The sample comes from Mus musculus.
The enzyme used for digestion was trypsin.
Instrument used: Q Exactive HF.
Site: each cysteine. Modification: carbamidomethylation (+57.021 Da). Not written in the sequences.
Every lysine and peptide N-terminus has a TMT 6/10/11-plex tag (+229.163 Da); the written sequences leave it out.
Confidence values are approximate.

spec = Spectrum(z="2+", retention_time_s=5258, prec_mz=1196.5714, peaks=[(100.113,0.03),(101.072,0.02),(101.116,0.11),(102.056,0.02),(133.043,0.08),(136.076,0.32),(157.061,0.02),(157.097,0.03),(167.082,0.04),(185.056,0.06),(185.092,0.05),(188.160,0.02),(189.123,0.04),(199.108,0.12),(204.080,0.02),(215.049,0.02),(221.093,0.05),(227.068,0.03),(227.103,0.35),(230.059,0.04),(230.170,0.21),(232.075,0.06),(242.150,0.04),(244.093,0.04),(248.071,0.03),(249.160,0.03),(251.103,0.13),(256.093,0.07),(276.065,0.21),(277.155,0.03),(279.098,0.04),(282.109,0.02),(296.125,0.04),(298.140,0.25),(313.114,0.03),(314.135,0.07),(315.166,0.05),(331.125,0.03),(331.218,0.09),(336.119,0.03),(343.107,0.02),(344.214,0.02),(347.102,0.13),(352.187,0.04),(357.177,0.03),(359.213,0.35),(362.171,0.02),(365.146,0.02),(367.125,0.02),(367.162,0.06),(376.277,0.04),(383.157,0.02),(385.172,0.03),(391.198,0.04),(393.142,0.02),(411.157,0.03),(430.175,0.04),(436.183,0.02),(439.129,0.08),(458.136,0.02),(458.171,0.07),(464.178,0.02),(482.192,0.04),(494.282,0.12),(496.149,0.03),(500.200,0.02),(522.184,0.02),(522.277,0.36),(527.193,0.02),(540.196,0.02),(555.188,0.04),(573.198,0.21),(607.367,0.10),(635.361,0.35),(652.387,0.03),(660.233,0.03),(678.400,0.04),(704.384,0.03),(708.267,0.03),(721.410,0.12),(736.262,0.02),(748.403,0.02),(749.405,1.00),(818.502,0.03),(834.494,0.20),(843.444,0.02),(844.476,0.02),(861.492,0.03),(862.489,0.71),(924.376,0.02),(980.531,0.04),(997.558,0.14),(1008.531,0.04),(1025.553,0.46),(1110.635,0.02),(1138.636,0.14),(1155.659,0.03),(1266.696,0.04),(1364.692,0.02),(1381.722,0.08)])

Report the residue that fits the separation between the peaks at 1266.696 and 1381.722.
Peak-to-peak difference 115.026; matches aspartate (D), residue mass 115.027.

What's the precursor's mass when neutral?
2391.128 Da, obtained as 2 × (m/z − 1.00728).

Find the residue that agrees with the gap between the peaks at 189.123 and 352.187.
Peak-to-peak difference 163.064; matches tyrosine (Y), residue mass 163.063.

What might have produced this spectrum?
1) EYLNLYLQDSPEACDYGL | near certain

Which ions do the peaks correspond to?
101.072 (immonium Q), 102.056 (immonium E), 133.043 (immonium C(cam)), 136.076 (immonium Y), 157.097 (internal SP-CO), 167.082 (internal SP-H2O), 185.092 (internal SP), 189.123 (y2), 199.108 (internal PE-CO), 204.080 (internal AC-CO), 221.093 (internal YG), 227.103 (internal PE), 230.170 (whole tag), 232.075 (internal AC), 242.150 (internal LQ), 244.093 (internal QD), 248.071 (internal CD-CO), 249.160 (internal YL-CO), 251.103 (internal DY-CO), 276.065 (internal CD), 277.155 (internal YL), 279.098 (internal DY), 296.125 (internal SPE-H2O), 298.140 (internal PEA), 313.114 (internal QDS-H2O), 314.135 (internal SPE), 331.125 (internal QDS), 331.218 (a1), 336.119 (internal DYG), 347.102 (internal ACD), 352.187 (y3), 357.177 (internal LQD), 359.213 (b1), 385.172 (internal SPEA), 391.198 (internal YLN), 439.129 (internal CDY), 458.171 (internal PEAC), 494.282 (a2), 496.149 (internal CDYG), 522.277 (b2), 573.198 (internal PEACD), 607.367 (a3), 635.361 (b3), 721.410 (a4), 736.262 (internal PEACDY), 749.405 (b4), 834.494 (a5), 844.476 (b5-H2O), 862.489 (b5), 924.376 (y8), 997.558 (a6), 1008.531 (b6-NH3), 1025.553 (b6), 1110.635 (a7), 1138.636 (b7), 1266.696 (b8), 1364.692 (b9-NH3), 1381.722 (b9)

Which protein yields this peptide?
Glutathione S-transferase omega-1 (Gsto1, O09131), residues 223 to 240.

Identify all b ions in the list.
b1, b2, b3, b4, b5, b6, b7, b8 and b9.